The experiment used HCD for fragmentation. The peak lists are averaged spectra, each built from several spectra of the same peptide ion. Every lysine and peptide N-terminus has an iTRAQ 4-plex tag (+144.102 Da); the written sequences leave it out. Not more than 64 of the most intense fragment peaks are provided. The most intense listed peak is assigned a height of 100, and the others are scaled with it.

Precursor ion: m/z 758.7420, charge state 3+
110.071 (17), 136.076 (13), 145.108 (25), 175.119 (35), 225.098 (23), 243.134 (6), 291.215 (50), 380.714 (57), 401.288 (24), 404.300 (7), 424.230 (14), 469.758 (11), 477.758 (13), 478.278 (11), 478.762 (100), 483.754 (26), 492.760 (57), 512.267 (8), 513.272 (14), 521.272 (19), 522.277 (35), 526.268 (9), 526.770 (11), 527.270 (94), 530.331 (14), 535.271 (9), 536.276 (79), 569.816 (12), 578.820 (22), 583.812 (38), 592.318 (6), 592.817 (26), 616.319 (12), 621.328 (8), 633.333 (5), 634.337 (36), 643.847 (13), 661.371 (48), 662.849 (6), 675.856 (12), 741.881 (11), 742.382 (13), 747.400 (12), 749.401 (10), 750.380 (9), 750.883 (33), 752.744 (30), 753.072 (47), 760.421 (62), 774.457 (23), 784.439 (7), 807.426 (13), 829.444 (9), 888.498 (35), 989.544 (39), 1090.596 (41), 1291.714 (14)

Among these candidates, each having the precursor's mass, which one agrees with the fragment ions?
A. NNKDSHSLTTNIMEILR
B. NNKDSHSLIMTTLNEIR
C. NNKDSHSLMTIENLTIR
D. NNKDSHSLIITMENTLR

A

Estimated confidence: 0.99
Peak annotations: 110.07 -> imm. H, 145.11 -> cleaved tag, 175.12 -> y1, 225.10 -> internal SH, 243.13 -> internal EI, 380.71 -> b4(2+), 401.29 -> y3, 424.23 -> b5(2+), 483.75 -> b6-H2O(2+), 492.76 -> b6(2+), 527.27 -> b7-H2O(2+), 530.33 -> y4, 536.28 -> b7(2+), 583.81 -> b8-H2O(2+), 592.82 -> b8(2+), 634.34 -> b9-H2O(2+), 661.37 -> y5, 741.88 -> b11-H2O(2+), 742.38 -> b11-H2O(2+)+i, 750.88 -> b11(2+), 752.74 -> precursor-H2O(3+), 753.07 -> precursor-NH3(3+), 760.42 -> b4, 774.46 -> y6, 807.43 -> b12(2+), 829.44 -> b5-H2O, 888.50 -> y7, 989.54 -> y8, 1090.60 -> y9